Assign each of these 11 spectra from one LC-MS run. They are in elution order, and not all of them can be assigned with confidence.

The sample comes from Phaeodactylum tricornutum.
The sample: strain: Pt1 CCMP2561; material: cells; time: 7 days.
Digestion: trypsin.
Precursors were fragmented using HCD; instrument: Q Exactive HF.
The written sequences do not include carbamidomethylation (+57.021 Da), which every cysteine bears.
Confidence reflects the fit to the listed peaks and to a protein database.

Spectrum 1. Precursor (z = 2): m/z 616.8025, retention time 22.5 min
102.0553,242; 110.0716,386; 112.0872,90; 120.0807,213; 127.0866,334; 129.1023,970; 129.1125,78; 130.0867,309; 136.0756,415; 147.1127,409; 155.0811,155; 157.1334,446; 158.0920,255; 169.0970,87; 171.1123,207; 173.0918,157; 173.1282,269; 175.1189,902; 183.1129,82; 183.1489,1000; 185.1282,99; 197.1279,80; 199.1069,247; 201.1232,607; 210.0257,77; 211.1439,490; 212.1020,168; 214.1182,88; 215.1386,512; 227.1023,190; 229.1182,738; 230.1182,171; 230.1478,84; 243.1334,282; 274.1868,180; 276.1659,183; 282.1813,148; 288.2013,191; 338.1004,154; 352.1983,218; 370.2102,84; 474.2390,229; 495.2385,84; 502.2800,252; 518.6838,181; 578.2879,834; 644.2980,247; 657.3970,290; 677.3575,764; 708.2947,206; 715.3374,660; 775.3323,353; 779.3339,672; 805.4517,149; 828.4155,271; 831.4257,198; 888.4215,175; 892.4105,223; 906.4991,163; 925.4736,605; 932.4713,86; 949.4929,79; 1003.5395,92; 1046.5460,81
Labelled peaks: 102.0553 = immonium E, 112.0872 = immonium R-17, 129.1125 = immonium R, 158.0920 = y1-17, 175.1189 = y1, 215.1386 = a2, 243.1334 = b2, 495.2385 = y8^2, 644.2980 = y5-64, 708.2947 = y5, 715.3374 = y6-64, 779.3339 = y6, 828.4155 = y7-64, 892.4105 = y7, 925.4736 = y8-64
Likeliest peptide: LEPLAQEM[Oxidation]ER isolated at M+1
How sure: very strong
Lower-ranked matches: nothing close
Chemical formula: C51H86N14O19S; Bonds covered: 5 of 9; From protein: Bifunctional 6-phosphofructo-2-kinase (PF2K1, B7FPH5); Position in protein: 422-431; Taxon: Phaeodactylum tricornutum; Observed mass: 1231.590 Da (M+1 peak)

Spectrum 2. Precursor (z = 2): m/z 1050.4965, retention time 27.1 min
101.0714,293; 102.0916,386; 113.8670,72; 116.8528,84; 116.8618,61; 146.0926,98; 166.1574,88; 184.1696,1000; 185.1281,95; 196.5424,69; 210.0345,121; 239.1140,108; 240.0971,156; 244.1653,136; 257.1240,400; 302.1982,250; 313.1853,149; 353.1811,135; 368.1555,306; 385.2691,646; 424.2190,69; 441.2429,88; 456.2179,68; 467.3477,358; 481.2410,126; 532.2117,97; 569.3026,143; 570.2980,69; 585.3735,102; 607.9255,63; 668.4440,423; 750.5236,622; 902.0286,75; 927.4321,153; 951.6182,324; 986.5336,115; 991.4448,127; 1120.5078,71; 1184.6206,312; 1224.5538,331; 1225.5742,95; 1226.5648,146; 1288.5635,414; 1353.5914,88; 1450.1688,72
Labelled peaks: 101.0714 = immonium Q, 185.1281 = b2, 244.1653 = y2, 313.1853 = b3, 424.2190 = b4-17, 441.2429 = b4, 569.3026 = b5, 991.4448 = y9, 1288.5635 = y12
Likeliest peptide: LAQQQIEPAEPTM[Oxidation]ADDTPK isolated at M+1
How sure: moderate
Lower-ranked matches: nothing close
Observed mass: 2098.978 Da (M+1 peak)

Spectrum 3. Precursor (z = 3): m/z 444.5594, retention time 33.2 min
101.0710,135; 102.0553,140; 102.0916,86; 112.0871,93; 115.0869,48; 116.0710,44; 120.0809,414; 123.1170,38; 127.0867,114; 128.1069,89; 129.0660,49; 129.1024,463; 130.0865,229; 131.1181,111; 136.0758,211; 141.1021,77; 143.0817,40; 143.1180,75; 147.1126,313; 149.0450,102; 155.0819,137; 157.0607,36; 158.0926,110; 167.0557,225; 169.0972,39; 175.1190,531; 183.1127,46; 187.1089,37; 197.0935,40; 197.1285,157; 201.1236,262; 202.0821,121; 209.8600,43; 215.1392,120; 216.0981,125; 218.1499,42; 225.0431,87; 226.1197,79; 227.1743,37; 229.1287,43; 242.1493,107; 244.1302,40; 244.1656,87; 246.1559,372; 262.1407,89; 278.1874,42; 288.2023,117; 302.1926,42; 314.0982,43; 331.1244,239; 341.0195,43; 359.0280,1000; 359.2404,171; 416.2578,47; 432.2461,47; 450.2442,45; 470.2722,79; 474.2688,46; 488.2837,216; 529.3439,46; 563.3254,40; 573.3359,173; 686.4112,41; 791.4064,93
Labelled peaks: 112.0871 = immonium R-17, 127.0867 = a2, 155.0819 = b2, 158.0926 = y1-17, 175.1190 = y1, 229.1287 = y2-17, 246.1559 = y2, 474.2688 = y4, 573.3359 = y5
Likeliest peptide: GPSSSSPASVLDAR isolated at M+1
How sure: moderate
Lower-ranked matches: nothing close
Observed mass: 1330.656 Da (M+1 peak)

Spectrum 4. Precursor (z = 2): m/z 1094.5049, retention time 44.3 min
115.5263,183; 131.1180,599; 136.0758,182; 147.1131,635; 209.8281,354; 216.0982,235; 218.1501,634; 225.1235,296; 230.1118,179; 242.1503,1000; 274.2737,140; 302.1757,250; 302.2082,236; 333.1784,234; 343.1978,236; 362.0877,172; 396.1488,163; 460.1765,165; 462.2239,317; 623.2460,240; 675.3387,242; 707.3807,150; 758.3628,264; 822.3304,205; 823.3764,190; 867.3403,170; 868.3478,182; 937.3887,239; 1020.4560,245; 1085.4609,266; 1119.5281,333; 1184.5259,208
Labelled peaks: 147.1131 = y1, 216.0982 = int(TN), 218.1501 = y2, 225.1235 = b2-17, 230.1118 = int(QT), 242.1503 = b2, 333.1784 = y3, 343.1978 = b3, 462.2239 = y4, 675.3387 = y6, 937.3887 = y8, 1119.5281 = y10-64
Likeliest peptide: IQTNSESGSVVFDM[Oxidation]NVEDAK isolated at M+2
How sure: strong
Lower-ranked matches: nothing close
Chemical formula: C90H144N24O37S; Bonds covered: 8 of 19; From protein: RNA helicase (PHATRDRAFT_27821, B7G0R3); Position in protein: 681-700; Taxon: Phaeodactylum tricornutum; Observed mass: 2186.995 Da (M+2 peak)

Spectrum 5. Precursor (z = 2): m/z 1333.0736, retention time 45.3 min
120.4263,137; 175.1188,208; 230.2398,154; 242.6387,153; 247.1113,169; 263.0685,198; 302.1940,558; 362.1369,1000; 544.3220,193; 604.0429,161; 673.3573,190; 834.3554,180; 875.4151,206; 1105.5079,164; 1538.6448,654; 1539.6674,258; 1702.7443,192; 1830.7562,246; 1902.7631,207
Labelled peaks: 175.1188 = y1, 247.1113 = int(M[Oxidation]V), 263.0685 = int(DM[Oxidation]), 362.1369 = b3, 544.3220 = y4, 673.3573 = y5, 834.3554 = b8, 875.4151 = y7, 1105.5079 = y9, 1538.6448 = y14, 1830.7562 = y16
Likeliest peptide: VDM[Oxidation]VSSQAEYGGGDFTESDEQQLR isolated at M+1
How sure: strong
Lower-ranked matches: nothing close
Chemical formula: C109H166N30O46S; Bonds covered: 8 of 23; From protein: Uncharacterized protein (PTTT1_LOCUS46461, A0A8J9SHI5); Position in protein: 264-287; Taxon: Phaeodactylum tricornutum; Observed mass: 2664.133 Da (M+1 peak)

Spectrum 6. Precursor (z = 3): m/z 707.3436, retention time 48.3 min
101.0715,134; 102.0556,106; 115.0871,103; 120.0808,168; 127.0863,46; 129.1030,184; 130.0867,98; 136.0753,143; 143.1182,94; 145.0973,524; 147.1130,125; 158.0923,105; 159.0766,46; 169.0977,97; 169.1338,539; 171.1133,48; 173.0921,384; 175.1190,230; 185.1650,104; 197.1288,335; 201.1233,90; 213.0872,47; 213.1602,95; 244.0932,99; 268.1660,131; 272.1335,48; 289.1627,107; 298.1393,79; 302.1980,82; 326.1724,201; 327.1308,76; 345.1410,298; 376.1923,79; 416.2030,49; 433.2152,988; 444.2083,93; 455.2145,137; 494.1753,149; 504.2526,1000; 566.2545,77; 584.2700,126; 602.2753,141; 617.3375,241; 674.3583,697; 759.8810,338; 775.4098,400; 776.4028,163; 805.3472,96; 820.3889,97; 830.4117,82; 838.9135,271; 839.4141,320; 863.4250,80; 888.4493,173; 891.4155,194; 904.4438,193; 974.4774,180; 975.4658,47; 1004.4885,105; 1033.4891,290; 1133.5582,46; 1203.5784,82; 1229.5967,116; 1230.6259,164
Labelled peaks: no ion series assigned
Likeliest peptide: unassigned
Observed mass: 2119.009 Da

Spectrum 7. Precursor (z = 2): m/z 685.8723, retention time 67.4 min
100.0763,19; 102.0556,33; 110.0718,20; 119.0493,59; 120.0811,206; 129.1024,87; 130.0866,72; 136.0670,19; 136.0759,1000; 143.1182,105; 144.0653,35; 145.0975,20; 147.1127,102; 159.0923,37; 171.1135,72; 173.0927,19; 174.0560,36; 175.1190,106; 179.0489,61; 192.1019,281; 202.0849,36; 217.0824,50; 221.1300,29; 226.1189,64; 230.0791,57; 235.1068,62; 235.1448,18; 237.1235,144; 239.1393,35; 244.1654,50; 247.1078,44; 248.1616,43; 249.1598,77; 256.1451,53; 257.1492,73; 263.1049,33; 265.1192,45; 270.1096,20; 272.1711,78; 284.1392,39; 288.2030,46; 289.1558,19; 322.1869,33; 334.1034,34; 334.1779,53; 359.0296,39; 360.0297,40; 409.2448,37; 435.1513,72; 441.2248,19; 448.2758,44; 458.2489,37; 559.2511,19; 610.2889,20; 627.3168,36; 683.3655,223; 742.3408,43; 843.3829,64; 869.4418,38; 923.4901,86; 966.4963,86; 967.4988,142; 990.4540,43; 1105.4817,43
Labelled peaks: 120.0811 = immonium F, 129.1024 = y1-18, 130.0866 = y1-17, 136.0759 = immonium Y, 143.1182 = a2, 147.1127 = y1, 171.1135 = b2, 230.0791 = int(GGD), 248.1616 = y2, 334.1779 = b3, 448.2758 = y4, 923.4901 = y9
Likeliest peptide: AVYLGGDFVTVTK isolated at M+1
How sure: moderate
Lower-ranked matches: nothing close
Observed mass: 1369.730 Da (M+1 peak)

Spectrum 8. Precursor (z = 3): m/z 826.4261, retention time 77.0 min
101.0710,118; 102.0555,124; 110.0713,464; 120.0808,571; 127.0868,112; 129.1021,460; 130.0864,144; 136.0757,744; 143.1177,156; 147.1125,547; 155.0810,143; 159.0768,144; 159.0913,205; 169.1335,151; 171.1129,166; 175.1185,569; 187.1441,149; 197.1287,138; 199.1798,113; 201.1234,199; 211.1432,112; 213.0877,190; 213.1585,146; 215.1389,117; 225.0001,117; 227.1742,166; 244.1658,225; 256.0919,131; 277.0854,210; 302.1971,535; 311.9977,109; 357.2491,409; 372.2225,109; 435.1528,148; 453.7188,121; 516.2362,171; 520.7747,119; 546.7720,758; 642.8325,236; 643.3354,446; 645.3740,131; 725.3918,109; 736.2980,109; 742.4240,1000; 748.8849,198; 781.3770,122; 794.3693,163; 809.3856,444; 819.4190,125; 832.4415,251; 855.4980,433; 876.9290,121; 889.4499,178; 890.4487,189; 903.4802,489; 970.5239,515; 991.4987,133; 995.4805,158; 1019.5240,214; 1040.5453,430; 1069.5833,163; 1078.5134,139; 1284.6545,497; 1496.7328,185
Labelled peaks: 101.0710 = immonium Q, 102.0555 = immonium E, 110.0713 = immonium H, 175.1185 = y1, 453.7188 = b9^2, 645.3740 = y5, 725.3918 = y6-17, 742.4240 = y6, 809.3856 = b8, 855.4980 = y7, 970.5239 = y8, 1019.5240 = b10, 1069.5833 = y9
Likeliest peptide: VHDETLGGPLSTEAVDLPTLQQR isolated at M+1
How sure: strong
Lower-ranked matches: nothing close
Chemical formula: C106H174N30O38; Bonds covered: 9 of 22; From protein: Uncharacterized protein (PTTT1_LOCUS34342, A0A8J9TRV5); Position in protein: 345-367; Taxon: Phaeodactylum tricornutum; Observed mass: 2476.256 Da (M+1 peak)

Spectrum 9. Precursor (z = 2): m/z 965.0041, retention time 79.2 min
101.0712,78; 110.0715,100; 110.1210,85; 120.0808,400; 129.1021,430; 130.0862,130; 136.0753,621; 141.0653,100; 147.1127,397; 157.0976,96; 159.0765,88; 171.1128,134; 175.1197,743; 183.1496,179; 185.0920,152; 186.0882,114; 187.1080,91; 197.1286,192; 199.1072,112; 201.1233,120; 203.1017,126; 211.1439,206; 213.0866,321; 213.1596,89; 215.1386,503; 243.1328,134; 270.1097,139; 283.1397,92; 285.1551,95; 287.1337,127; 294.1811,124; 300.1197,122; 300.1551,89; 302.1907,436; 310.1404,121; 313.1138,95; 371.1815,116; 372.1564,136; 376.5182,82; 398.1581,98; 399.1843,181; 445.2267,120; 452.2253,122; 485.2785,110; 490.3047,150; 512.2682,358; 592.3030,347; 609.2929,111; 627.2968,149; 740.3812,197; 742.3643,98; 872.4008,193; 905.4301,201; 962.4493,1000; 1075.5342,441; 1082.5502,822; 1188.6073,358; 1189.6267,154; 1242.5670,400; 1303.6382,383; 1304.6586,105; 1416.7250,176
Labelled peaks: 175.1197 = y1, 183.1496 = a2, 211.1439 = b2, 294.1811 = b3-18, 300.1551 = int(ALD), 399.1843 = int(PTEA), 512.2682 = b5, 592.3030 = y6, 627.2968 = int(PTEALD), 740.3812 = b7, 905.4301 = y9, 962.4493 = y10, 1075.5342 = y11, 1188.6073 = y12, 1303.6382 = y13, 1416.7250 = y14
Likeliest peptide: LPTEALDLIGPTDAATSSR isolated at M+1
How sure: very strong
Lower-ranked matches: nothing close
Chemical formula: C82H138N22O31; Bonds covered: 9 of 18; From protein: SWIRM domain-containing protein (PTTT1_LOCUS28232, A0A8J9S944); Position in protein: 65-83; Taxon: Phaeodactylum tricornutum; Observed mass: 1927.994 Da (M+1 peak)

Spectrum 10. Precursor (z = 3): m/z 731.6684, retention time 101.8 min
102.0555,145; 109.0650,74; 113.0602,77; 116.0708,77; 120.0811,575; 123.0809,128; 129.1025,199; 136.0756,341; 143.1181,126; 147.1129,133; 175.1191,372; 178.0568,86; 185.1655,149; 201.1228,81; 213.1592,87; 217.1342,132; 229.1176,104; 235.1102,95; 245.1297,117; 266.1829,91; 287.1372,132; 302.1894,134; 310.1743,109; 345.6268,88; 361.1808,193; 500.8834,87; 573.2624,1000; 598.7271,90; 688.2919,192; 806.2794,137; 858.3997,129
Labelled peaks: 102.0555 = immonium E, 120.0811 = immonium F, 175.1191 = y1, 201.1228 = int(DI-28), 217.1342 = a2, 229.1176 = int(DI), 245.1297 = b2, 287.1372 = y5^2, 361.1808 = y3, 573.2624 = y5, 688.2919 = y6, 858.3997 = y8
Likeliest peptide: FPGLPFEDDSDIGLDPDADR isolated at M+2
How sure: strong
Lower-ranked matches: nothing close
Chemical formula: C96H139N23O36; Bonds covered: 6 of 19; From protein: RRM domain-containing protein (PHATRDRAFT_42754, B7FPE9); Position in protein: 251-270; Taxon: Phaeodactylum tricornutum; Observed mass: 2191.983 Da (M+2 peak)

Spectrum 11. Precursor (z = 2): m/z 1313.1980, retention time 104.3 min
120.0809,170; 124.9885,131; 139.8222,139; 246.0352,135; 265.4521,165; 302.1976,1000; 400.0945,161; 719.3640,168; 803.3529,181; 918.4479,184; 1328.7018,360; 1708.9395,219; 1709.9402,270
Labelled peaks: 719.3640 = y6, 803.3529 = b10, 918.4479 = y8, 1328.7018 = y12, 1708.9395 = y16, 1709.9402 = y16 13C
Likeliest peptide: DTSGVTAGGGIPLGLPVTLAQQEDSLK isolated at M+1
How sure: weak
Lower-ranked matches: nothing close
Observed mass: 2624.381 Da (M+1 peak)